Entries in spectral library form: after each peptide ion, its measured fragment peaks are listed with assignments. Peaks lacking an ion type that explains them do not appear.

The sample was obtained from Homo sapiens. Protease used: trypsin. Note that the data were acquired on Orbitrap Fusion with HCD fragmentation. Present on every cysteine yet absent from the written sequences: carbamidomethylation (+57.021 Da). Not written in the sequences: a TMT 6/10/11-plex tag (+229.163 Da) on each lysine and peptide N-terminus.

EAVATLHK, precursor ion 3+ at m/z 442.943
230.170 44 cleaved tag
251.151 6 int. LH
257.170 83 y2++
313.713 7 y3++
359.211 16 b1
376.274 100 y1
402.255 8 a2
430.248 46 b2
436.938 3 precursor-H2O+++
495.320 3 y2-H2O
501.322 13 a3
513.332 76 y2
529.317 68 b3
572.360 3 a4
600.354 69 b4
626.415 12 y3
673.408 8 a5
683.391 28 b5-H2O
701.401 50 b5
727.463 5 y4
786.490 4 a6
796.475 6 b6-H2O
798.496 5 y5
814.484 4 b6
Certainty: confident, 99%

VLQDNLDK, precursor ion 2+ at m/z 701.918
230.170 100 cleaved tag
301.243 22 a1
329.237 33 b1
376.275 56 y1
442.322 15 b2
491.303 9 y2
570.379 7 b3
685.407 20 b4
693.407 5 precursor-NH3++
718.427 16 y4
799.448 9 b5
833.457 7 y5
912.528 5 b6
961.516 8 y6
1027.556 13 b7
1074.597 15 y7
Certainty: confident, 99%

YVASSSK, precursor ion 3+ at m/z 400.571
136.075 8 imm. Y
230.170 100 cleaved tag
365.237 11 a1
376.278 35 y1
393.232 38 b1
463.307 25 y2
464.303 11 a2
492.300 38 b2
550.344 11 y3
563.337 14 b3
Certainty: confident, 99%

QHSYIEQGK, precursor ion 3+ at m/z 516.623
136.075 10 imm. Y
230.170 100 cleaved tag
248.147 10 b2++
282.658 11 b3-H2O++
291.663 10 b3++
358.226 7 b1
376.275 15 y1
433.297 10 y2
561.358 5 y3
582.319 8 b3
690.398 5 y4
Certainty: confident, 99%